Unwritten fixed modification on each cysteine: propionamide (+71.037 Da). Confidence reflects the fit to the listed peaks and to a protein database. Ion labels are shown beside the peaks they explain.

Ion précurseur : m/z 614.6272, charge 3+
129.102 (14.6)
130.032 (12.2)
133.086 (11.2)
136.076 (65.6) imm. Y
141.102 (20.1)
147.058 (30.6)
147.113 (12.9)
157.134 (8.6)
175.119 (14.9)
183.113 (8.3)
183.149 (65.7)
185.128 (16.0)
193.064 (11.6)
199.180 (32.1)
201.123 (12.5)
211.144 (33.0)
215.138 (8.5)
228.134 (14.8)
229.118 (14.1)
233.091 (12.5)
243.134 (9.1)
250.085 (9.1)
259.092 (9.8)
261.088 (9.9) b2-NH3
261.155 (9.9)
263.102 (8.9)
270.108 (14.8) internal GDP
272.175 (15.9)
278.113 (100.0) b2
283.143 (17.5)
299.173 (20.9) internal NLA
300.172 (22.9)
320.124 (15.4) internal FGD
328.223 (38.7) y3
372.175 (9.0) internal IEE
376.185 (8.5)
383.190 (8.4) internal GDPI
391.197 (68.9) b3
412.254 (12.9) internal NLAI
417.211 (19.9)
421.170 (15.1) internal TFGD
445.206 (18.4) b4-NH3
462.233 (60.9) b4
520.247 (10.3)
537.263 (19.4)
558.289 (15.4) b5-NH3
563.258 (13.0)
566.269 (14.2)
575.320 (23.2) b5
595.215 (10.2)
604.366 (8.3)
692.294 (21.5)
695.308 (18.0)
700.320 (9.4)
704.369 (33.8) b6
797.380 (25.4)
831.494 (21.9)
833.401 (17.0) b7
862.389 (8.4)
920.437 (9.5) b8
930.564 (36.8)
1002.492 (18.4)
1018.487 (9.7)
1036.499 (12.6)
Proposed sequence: YNLAIEESCTFGDPIV
Estimated confidence: confident
Next best: none
Chemical formula: C82H124N18O28S; Theoretical neutral mass: 1840.8553 Da; Precursor mass error: +2.4 ppm; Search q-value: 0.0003; Protein: Cathepsin Z (CTSZ, P05689); Location: 289-304; Precursor neutral mass: 1840.860 Da; Order taken from the database: Y1-N2, C9-D13, P14-V16

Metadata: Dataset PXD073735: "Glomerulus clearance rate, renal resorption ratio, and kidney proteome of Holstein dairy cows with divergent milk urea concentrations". Species: Bos taurus. The study asks why Holstein dairy cows with high milk urea concentrations have lower renal clearance of urea, uric acid and creatinine. It compares renal clearance and the kidney cortex and medulla proteome of 9 high-milk-urea cows with 9 low-milk-urea cows kept on the same diet. Sample conditions: strain: German Holstein; material: kidney cortex and medulla; medium: total mixed ration, 15% crude protein. Digestion enzyme: trypsin. Instrument: Q Exactive HF.